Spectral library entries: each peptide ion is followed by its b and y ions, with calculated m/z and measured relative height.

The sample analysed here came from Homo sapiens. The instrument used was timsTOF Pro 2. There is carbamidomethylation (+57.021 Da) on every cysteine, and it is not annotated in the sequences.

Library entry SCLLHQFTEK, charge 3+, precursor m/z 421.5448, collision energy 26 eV
276.155 62 y2
377.203 100 y3
395.198 29 y6++
451.740 47 y7++
508.282 66 y8++
524.271 14 y4
652.330 33 y5
902.473 13 y7

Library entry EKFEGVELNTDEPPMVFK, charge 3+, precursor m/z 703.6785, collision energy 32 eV
294.181 55 y2
311.175 52 y5++
359.701 78 y6++
393.250 20 y3
405.213 53 b3
410.198 10 b7++
466.740 15 b8++
523.761 46 b9++
524.290 10 y4
532.260 71 y9++
534.256 12 b4
574.285 54 b10++
589.282 23 y10++
591.277 30 b5
621.343 59 y5
690.346 49 b6
718.396 100 y6
744.846 12 b13++
819.388 43 b7
847.438 81 y7
852.911 49 y15++
858.893 45 b15++
932.472 48 b8
962.465 23 y8
1046.515 21 b9
1063.513 52 y9
1147.563 44 b10
1177.556 26 y10
1262.590 24 b11
1391.633 25 b12

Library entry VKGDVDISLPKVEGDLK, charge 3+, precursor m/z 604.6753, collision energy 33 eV
260.197 14 y2
400.219 31 b4
432.245 73 y4
443.256 100 y8++
499.287 14 b5
499.798 36 y9++
561.288 51 y5
599.856 78 y11++
614.314 62 b6
660.356 59 y6
727.398 67 b7
788.451 30 y7
792.928 75 y15++
814.430 56 b8
885.504 51 y8
927.515 40 b9
998.588 16 y9
1085.620 51 y10
1313.731 31 y12

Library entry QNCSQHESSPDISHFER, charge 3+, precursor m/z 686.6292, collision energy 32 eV
394.706 100 y6++
403.139 56 b3
451.230 49 y3
500.746 48 y8++
544.262 25 y9++
587.778 39 y10++
588.289 73 y4
618.230 72 b5
635.741 67 b11++
652.299 16 y11++
675.321 24 y5
784.858 34 y13++
788.405 14 y6
828.374 48 y14++
884.332 61 b7
903.432 23 y7
908.389 83 y15++
971.364 51 b8
1000.485 27 y8
1058.396 43 b9
1087.517 55 y9
1174.549 27 y10
1270.475 26 b11
1303.591 26 y11
1383.559 55 b12

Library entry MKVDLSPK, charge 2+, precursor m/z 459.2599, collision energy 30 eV
244.166 53 y2
260.143 88 b2
331.198 94 y3
359.211 32 b3
444.282 56 y4
559.309 68 y5
587.322 34 b5
658.377 100 y6
786.472 32 y7

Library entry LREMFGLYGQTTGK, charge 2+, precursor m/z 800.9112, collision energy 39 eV
305.182 28 y3
406.230 87 y4
530.276 39 b4
534.288 12 y5
591.310 89 y6
677.344 13 b5
734.365 100 b6
754.373 39 y7
847.449 12 b7
867.457 12 y8
924.479 26 y9
1067.534 12 b9
1195.593 68 b10
1296.641 12 b11
1331.630 39 y12
1397.688 62 b12
1454.710 28 b13

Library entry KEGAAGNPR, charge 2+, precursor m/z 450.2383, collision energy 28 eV
443.236 50 y4
457.241 33 b5
514.262 100 b6
514.273 26 y5
642.332 58 y7
771.374 11 y8

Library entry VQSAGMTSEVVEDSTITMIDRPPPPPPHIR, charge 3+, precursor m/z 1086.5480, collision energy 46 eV
386.203 33 b4
443.225 58 b5
504.293 13 y9++
574.265 63 b6
639.857 46 y11++
675.313 13 b7
696.399 100 y12++
761.919 33 y13++
812.443 59 y14++
868.985 27 y15++
891.388 13 b9
1007.578 29 y9
1020.538 62 y18++
1085.060 77 y19++
1089.525 56 b11
1134.594 82 y20++
1163.680 54 y10
1184.128 78 y21++
1248.649 45 y22++
1292.165 32 y23++
1342.689 99 y24++
1408.209 29 y25++
1436.720 90 y26++
1472.239 76 y27++
1515.755 28 y28++